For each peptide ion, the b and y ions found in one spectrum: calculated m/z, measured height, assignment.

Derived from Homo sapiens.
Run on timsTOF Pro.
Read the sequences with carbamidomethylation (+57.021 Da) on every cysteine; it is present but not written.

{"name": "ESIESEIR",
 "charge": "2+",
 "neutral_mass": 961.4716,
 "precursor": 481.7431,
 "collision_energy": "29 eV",
 "mzs": [833.436, 746.404, 633.320, 546.241, 504.278, 417.246, 330.166, 288.203],
 "intensities": [19, 53, 100, 30, 87, 25, 21, 23],
 "ann": ["y7", "y6", "y5", "b5", "y4", "y3", "b3", "y2"]}

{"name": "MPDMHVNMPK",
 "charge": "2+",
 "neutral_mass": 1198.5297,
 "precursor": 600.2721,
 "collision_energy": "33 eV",
 "mzs": [1068.496, 971.444, 956.379, 856.417, 825.338, 725.376, 711.295, 612.227, 588.317, 489.249, 475.168, 375.206, 344.127, 244.166],
 "intensities": [77, 95, 62, 45, 99, 30, 39, 42, 73, 53, 56, 100, 50, 70],
 "ann": ["y9", "y8", "b8", "y7", "b7", "y6", "b6", "b5", "y5", "y4", "b4", "y3", "b3", "y2"]}

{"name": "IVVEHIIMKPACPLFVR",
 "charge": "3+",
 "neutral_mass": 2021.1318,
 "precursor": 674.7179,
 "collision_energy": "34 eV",
 "mzs": [1218.649, 1087.608, 1063.633, 959.513, 955.031, 935.538, 905.497, 862.460, 855.963, 804.498, 791.441, 791.423, 722.912, 696.381, 691.414, 666.370, 631.393, 609.828, 580.847, 578.330, 534.340, 480.260, 346.211, 312.228],
 "intensities": [26, 24, 19, 100, 33, 24, 54, 22, 33, 32, 36, 37, 43, 41, 32, 58, 56, 39, 8, 30, 27, 29, 53, 7],
 "ann": ["y10", "y9", "b9", "y8", "y16(2+)", "b8", "y15(2+)", "y7", "y14(2+)", "b7", "y13(2+)", "y6", "y12(2+)", "b12(2+)", "b6", "y11(2+)", "y5", "y10(2+)", "b10(2+)", "b5", "y4", "y8(2+)", "b6(2+)", "b3"]}

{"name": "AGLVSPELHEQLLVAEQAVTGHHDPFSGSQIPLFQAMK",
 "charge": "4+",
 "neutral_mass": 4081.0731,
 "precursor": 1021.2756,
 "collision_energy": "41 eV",
 "mzs": [1486.826, 1404.711, 1348.168, 1306.682, 1298.634, 1274.674, 1266.646, 1263.116, 1219.650, 1198.594, 1162.629, 1134.565, 1099.047, 1033.531, 993.039, 970.478, 947.538, 943.505, 907.986, 834.454, 779.435, 775.905, 767.430, 743.917, 737.401, 694.383, 637.841, 624.317, 477.249, 428.250, 349.190, 341.218],
 "intensities": [22, 35, 48, 28, 31, 14, 30, 28, 37, 28, 27, 53, 28, 25, 32, 31, 26, 41, 33, 62, 33, 65, 41, 43, 40, 64, 100, 59, 43, 62, 30, 37],
 "ann": ["b14", "y26(2+)", "y25(2+)", "y12", "y24(2+)", "b12", "b24(2+)", "y23(2+)", "y11", "y22(2+)", "y10", "y21(2+)", "y20(2+)", "b10", "b19(2+)", "y17(2+)", "y8", "b18(2+)", "b17(2+)", "y7", "b15(2+)", "y14(2+)", "b8", "b14(2+)", "y6", "b13(2+)", "b12(2+)", "y5", "y4", "b5", "y3", "b4"]}

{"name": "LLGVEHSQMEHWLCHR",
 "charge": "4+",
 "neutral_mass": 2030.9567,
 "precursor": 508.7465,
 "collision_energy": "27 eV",
 "mzs": [1168.514, 908.431, 825.357, 771.372, 760.835, 692.306, 648.790, 585.293, 472.209, 454.719, 386.190],
 "intensities": [23, 22, 47, 100, 49, 35, 54, 79, 38, 42, 47],
 "ann": ["y8", "y6", "y12(2+)", "y5", "y11(2+)", "y10(2+)", "y9(2+)", "y4", "y3", "y6(2+)", "y5(2+)"]}

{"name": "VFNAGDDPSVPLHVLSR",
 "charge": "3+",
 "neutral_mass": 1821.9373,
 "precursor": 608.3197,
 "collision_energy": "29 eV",
 "mzs": [1334.706, 1104.652, 1007.600, 821.499, 788.908, 696.367, 611.362, 552.830, 432.224, 411.253, 361.187],
 "intensities": [26, 31, 25, 100, 41, 15, 22, 53, 49, 11, 10],
 "ann": ["y12", "y10", "y9", "y7", "y15(2+)", "y13(2+)", "y5", "y10(2+)", "b4", "y7(2+)", "b3"]}

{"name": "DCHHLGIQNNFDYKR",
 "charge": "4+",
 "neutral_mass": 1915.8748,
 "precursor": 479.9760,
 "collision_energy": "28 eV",
 "mzs": [956.458, 842.416, 833.372, 821.416, 728.373, 720.288, 663.267, 581.304, 550.183, 481.219, 466.277, 413.124, 303.214, 276.065],
 "intensities": [30, 67, 99, 48, 74, 78, 72, 97, 69, 76, 69, 100, 72, 61],
 "ann": ["y7", "y6", "b7", "y13(2+)", "y5", "b6", "b5", "y4", "b4", "b8(2+)", "y3", "b3", "y2", "b2"]}

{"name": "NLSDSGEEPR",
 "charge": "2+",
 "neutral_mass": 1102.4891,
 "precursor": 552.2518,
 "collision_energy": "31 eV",
 "mzs": [989.453, 876.369, 789.337, 674.310, 587.278, 530.257, 272.172],
 "intensities": [14, 100, 33, 42, 53, 68, 90],
 "ann": ["y9", "y8", "y7", "y6", "y5", "y4", "y2"]}